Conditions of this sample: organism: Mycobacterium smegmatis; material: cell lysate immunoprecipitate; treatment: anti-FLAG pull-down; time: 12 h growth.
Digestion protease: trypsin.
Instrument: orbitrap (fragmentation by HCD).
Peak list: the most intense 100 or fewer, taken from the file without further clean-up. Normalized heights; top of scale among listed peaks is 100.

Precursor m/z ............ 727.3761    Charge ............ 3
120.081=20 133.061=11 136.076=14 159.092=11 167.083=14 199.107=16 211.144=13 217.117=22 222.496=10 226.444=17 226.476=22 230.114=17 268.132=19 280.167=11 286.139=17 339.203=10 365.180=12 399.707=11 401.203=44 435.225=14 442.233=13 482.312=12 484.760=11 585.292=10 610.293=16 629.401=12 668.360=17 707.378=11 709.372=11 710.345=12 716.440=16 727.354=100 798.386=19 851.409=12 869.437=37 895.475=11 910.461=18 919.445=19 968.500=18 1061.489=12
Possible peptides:
  EALQDAVAAVVGATTDGPLPSTP, fairly confident, 90%
PTMs: none; Cleavages seen: 7 of 22; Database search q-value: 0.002; Observed mass: 2179.106 Da
Assigned peaks: [(199.107, "y2-H2O"), (217.117, "y2"), (230.114, "internal GAT"), (286.139, "y3-H2O"), (401.203, "y4"), (442.233, "b4"), (668.360, "y7"), (798.386, "b8"), (869.437, "b9"), (968.500, "b10")]